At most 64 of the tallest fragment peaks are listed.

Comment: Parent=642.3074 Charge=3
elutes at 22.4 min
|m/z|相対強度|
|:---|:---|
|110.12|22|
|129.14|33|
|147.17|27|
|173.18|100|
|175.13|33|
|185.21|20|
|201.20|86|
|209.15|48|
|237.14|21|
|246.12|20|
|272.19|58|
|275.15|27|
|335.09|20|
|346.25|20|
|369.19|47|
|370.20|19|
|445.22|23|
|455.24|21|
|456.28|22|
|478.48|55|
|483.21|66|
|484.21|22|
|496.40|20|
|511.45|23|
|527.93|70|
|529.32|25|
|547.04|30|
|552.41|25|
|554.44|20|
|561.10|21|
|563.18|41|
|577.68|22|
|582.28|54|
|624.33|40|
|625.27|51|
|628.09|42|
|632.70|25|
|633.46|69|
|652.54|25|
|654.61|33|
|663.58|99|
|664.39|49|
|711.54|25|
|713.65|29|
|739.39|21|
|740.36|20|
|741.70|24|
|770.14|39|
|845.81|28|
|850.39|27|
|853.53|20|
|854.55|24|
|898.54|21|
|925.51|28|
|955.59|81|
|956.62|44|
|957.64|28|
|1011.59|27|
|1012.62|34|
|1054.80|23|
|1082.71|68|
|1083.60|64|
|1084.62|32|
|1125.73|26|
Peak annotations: 175.13 -> y1, 246.12 -> y2, 445.22 -> y4, 582.28 -> y5, 955.59 -> y9, 478.48 -> y9 2+, 527.93 -> y10 2+, 1125.73 -> y11, 563.18 -> y11 2+, 628.09 -> y12 2+, 663.58 -> y13 2+, 741.70 -> y15 2+, 770.14 -> y16 2+, 850.39 -> y17 2+, 554.44 -> y11-H2O 2+, 209.15 -> b2-H2O, 483.21 -> b5-H2O, 898.54 -> y8 or y18 2+, 110.12 -> imm H, 484.21 -> b5-H2O isotope, 956.62 -> y9 isotope
Top candidate: EPC[+57.0215]GGVAEAVGTSQHQAAR
Certainty: 90%
Calculated monoisotopic mass: 1923.8857 Da
Error: +7.6 ppm
Share of listed intensity explained: 38%
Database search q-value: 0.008
Species: Toxoplasma gondii
Precursor neutral mass: 1923.900 Da
Residues the ladder does not order: E1-P2, G5-V6, G11-Q14, Q16-A17

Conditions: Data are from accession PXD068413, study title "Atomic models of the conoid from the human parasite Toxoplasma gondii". The sample was taken from Toxoplasma gondii. Isolated conoid preparation run on 12% Bis-Tris SDS-PAGE, lanes cut into three sections and pooled, in-gel trypsin digestion; 2 h gradient on C18 CSH nanocolumn, Orbitrap Eclipse OT-IT-HCD. Digest: trypsin. Instrument | Orbitrap Eclipse. Fragments were measured at unit resolution, so match them within 0.5 m/z.